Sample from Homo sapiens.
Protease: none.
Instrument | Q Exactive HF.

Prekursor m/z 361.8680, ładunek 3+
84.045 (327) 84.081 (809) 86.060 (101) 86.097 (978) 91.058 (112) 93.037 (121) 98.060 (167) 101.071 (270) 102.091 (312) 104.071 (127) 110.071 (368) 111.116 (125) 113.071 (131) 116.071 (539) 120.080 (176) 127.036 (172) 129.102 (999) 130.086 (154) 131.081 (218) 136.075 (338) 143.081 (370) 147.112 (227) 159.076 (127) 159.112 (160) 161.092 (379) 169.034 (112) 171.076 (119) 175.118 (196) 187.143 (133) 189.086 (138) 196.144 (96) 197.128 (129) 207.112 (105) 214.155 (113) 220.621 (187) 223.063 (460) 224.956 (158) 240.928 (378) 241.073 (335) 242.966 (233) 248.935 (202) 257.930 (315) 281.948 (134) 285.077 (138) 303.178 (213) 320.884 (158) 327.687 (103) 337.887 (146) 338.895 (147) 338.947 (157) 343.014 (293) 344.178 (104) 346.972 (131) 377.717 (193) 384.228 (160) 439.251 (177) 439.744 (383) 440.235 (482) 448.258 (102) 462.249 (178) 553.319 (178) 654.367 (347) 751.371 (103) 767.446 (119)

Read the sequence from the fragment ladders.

A neutral mass of 1082.582 Da follows from the precursor at m/z 361.8680 with charge 3+.

Reading the y ions from the C-terminus, with water plus a proton (19.018) as the start:
y1 175.118: +156.100 = R
y2 303.178: +128.060 = Q
y3 440.235: +137.057 = H
y4 553.319: +113.084 = L/I
y5 654.367: +101.048 = T
y6 767.446: +113.079 = L/I
Delta (MH+ - last y): 316.14 = a stretch of undetermined residues

Result: (316.14 Da)LTLHQR, incomplete where a mass is shown. L is written for L/I.

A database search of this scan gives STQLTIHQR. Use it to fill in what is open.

The gap of 316.14 is STQ, calculated 316.138.
The peptide's calculated mass is 1082.583 Da.

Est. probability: 99%
Interpreted peaks:
84.045	Imm-Q-NH3
86.097	Imm-L/I
101.071	Imm-Q
110.071	Imm-H
161.092	a2+
171.076	b2-H2O+
175.118	y1+
189.086	b2+
220.621	y3++
303.178	y2+
327.687	y5++
384.228	y6++
439.251	y7-H2O++
439.744	y7-NH3++
440.235	y3+
448.258	y7++
553.319	y4+
654.367	y5+
767.446	y6+